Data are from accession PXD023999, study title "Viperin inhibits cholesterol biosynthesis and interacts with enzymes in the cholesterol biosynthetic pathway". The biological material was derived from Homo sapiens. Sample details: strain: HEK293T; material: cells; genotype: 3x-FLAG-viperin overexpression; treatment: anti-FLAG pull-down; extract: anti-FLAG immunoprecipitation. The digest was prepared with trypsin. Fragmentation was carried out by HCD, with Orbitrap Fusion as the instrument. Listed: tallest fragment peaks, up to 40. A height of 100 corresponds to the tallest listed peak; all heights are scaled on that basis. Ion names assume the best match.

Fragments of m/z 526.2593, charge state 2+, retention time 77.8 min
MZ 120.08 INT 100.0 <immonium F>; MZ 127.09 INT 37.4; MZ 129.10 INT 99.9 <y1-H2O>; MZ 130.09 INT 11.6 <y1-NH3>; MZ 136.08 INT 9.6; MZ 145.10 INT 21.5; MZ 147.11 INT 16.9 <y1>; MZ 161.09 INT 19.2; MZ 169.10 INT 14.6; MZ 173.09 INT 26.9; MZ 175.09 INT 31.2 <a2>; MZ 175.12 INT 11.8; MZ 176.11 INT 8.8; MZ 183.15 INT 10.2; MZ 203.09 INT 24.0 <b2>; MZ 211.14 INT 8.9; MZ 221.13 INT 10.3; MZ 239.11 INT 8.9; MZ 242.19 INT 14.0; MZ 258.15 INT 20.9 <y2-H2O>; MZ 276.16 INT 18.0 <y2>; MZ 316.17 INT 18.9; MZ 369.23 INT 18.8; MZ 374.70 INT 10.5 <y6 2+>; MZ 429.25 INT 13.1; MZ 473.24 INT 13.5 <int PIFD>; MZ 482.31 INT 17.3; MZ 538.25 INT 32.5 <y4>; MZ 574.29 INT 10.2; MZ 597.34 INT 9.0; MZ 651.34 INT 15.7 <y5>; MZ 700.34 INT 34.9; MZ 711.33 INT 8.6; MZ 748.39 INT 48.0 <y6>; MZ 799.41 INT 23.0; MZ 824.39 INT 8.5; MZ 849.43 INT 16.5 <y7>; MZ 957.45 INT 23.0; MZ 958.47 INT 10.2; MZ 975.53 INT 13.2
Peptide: AMTPIFDEK, 99%
Mods: none
Monoisotopic mass: 1050.5056 Da
Precursor mass error: -1.5 ppm
Matched intensity: 53%
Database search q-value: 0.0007
From protein: Small subunit processome component 20 homolog (UTP20, O75691)
Residues: 1617-1625
Species: Homo sapiens
Termini: one end was not made by the enzyme
Order not fixed by the main ion series: A1-M2, F6-D7